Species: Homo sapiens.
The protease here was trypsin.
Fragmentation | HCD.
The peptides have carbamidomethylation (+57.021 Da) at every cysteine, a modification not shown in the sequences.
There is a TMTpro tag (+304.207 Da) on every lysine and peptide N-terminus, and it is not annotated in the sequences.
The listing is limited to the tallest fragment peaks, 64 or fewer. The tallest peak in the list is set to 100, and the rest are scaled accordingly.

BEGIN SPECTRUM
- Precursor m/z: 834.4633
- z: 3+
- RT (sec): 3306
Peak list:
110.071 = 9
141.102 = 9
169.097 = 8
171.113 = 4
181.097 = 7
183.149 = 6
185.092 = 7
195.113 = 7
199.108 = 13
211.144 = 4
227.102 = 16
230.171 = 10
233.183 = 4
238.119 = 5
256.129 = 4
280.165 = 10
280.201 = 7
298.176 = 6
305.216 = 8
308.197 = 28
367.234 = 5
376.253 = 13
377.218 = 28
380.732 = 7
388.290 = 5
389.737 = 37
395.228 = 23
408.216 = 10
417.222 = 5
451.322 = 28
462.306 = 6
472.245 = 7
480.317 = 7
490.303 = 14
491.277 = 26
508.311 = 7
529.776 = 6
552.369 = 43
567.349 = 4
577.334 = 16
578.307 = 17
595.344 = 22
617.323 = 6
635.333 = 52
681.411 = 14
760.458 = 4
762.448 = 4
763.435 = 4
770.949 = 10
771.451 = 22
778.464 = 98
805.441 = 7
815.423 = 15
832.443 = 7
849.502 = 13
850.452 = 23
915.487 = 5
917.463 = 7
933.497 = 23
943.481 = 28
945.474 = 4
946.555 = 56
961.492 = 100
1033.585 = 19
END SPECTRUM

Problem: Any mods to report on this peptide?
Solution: No modification to report.

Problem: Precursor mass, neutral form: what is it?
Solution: Using (m/z − 1.00728) × 3, the mass is 2500.368 Da.

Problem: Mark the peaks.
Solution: 451.322 -> y(1) +K, 552.369 -> y(2) +T, 681.411 -> y(3) +E, 778.464 -> y(4) +P, 389.737 -> y(4)²⁺, 849.502 -> y(5) +A, 946.555 -> y(6) +P, 1033.585 -> y(7) +S, 770.949 -> y(12)²⁺, 376.253 -> b(1) +A, 491.277 -> b(2) +D, 578.307 -> b(3) +S, 635.333 -> b(4) +G, 961.492 -> b(7) +PTQ, 760.458 -> y(4)-H2O, 380.732 -> y(4)-H2O²⁺, 617.323 -> b(4)-H2O, 815.423 -> b(6)-H2O, 943.481 -> b(7)-H2O, 933.497 -> a(7), 141.102 -> internal PA-CO, 169.097 -> internal PA, 171.113 -> internal PT-CO, 181.097 -> internal PT-H2O, 183.149 -> internal PL-CO, 185.092 -> internal SP, 195.113 -> internal PP, 199.108 -> internal PT, 211.144 -> internal PL, 227.102 -> internal PE, 238.119 -> internal GPT-H2O, 256.129 -> internal GPT, 280.165 -> internal PLS-H2O, 298.176 -> internal PLS, 308.197 -> internal PPL, 395.228 -> internal PPLS, 508.311 -> internal PPLSL, 595.344 -> internal PPLSLS, 305.216 -> tag ion

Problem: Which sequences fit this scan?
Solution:
- ADSGPTQPPLSLSPAPETK, 0.99

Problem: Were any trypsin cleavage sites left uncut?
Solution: Missed cleavages: none.

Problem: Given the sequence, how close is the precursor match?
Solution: Theoretical m/z 834.4629; mass error +0.4 ppm.